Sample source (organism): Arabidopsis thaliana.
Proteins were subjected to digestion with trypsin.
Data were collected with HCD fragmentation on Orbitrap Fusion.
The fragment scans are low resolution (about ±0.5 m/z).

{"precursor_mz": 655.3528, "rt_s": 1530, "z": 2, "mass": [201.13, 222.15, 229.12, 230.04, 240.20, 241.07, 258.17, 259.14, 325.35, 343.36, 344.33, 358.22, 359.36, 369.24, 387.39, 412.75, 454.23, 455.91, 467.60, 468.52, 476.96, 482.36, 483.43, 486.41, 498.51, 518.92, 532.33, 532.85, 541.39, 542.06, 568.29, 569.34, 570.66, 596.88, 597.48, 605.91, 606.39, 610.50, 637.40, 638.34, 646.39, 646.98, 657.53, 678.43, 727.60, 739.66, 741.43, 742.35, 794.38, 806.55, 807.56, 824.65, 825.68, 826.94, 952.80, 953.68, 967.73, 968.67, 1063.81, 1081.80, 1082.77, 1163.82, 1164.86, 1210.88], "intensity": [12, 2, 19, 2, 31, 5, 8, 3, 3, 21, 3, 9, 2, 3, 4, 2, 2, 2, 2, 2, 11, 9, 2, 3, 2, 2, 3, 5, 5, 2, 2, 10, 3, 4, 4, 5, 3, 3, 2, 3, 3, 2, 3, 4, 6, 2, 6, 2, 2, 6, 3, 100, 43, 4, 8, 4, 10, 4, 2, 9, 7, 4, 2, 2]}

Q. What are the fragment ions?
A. 343.36 [y3 +PVK], 569.34 [y5 +PE], 727.60 [y7 +AS], 824.65 [y8 +P], 952.80 [y9 +K], 476.96 [y9^2], 1081.80 [y10 +E], 1210.88 [y11 +E], 229.12 [b2 +VE], 358.22 [b3 +E], 486.41 [b4 +K], 741.43 [b7 +PAS], 967.73 [b9 +PE], 1163.82 [b11 +PV], 325.35 [y3-18], 806.55 [y8-18], 1063.81 [y10-18], 637.40 [b6-17], 201.13 [a2], 359.36 [b3 isotope], 742.35 [b7 isotope], 825.68 [y8 isotope], 953.68 [y9 isotope], 968.67 [b9 isotope], 1082.77 [y10 isotope], 1164.86 [b11 isotope]

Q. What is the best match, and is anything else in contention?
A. VEEKPASPEPVK [99%]

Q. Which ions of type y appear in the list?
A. y3, y5, y7, y8, y9, y10 and y11.